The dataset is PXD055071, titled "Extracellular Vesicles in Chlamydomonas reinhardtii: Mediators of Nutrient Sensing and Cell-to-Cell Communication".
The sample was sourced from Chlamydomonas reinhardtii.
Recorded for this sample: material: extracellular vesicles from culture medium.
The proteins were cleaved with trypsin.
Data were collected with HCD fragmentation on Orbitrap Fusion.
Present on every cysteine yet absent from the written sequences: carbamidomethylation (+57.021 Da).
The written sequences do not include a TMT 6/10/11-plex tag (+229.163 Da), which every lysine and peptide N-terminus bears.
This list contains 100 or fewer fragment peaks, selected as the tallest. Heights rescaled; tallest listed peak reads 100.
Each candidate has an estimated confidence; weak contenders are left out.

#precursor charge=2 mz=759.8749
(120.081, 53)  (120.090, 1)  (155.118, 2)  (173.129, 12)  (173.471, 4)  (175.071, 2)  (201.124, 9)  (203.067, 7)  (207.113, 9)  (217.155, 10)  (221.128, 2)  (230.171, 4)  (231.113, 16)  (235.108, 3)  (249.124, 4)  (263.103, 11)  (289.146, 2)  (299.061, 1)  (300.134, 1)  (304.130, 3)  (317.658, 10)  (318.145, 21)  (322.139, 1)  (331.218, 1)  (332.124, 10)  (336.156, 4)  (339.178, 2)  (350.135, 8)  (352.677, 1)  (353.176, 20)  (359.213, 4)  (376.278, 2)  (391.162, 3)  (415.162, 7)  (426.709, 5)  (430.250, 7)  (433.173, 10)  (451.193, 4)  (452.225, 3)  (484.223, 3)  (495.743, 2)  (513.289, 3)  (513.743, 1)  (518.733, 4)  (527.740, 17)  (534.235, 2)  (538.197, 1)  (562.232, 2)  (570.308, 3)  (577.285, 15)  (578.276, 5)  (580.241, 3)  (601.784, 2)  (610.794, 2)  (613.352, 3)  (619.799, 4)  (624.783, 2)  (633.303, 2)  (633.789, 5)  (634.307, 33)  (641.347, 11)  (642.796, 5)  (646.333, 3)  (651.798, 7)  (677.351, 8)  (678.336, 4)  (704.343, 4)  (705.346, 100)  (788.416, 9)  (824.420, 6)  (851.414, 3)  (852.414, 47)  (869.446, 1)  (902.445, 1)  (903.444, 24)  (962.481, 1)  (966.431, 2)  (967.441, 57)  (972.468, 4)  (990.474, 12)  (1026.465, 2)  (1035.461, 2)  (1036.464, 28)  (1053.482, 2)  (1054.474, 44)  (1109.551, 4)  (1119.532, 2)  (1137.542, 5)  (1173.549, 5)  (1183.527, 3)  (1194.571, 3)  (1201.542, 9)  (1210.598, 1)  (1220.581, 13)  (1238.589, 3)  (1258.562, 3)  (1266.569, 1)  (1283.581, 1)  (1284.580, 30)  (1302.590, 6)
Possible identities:
1) EAM[Oxidation]GAFDSFTVV 99%
Modified residues: oxidation on M3 | Mass error: +5.1 ppm | Explained intensity: 76% | Bonds covered: 10 of 11 | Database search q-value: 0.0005 | Protein's organism: Chlamydomonas reinhardtii | Observed mass: 1517.735 Da
Annotation:
  705.346 b5
  967.441 b7
  120.081 F immonium
  852.414 b6
  1054.474 b8
  634.307 b4
  1284.580 b10-H2O
  1036.464 b8-H2O
  903.444 b7-CH4SO
  318.145 internal-SFT-H2O
  231.113 internal-FT-H2O
  577.285 b3
  173.129 internal-TV-CO
  990.474 b8-CH4SO
  263.103 internal-FD
  641.347 b5-CH4SO
  332.124 internal-FDS-H2O
  217.155 y2
  1201.542 b9
  201.124 internal-TV
  207.113 internal-SF-CO
  788.416 b6-CH4SO
  677.351 a5
  350.135 internal-FDS
  203.067 internal-DS
  430.250 b2
  824.420 a6
  1302.590 b10
  1173.549 a9
  1137.542 b9-CH4SO
  359.213 b1
  249.124 internal-FT
  336.156 internal-SFT
  230.171 intact tag
  1238.589 b10-CH4SO
  1183.527 b9-H2O
  391.162 internal-GAFD
  570.308 b4-CH4SO
  513.289 b3-CH4SO
  235.108 internal-SF
  175.071 internal-DS-CO
  221.128 internal-FT-CO
  331.218 a1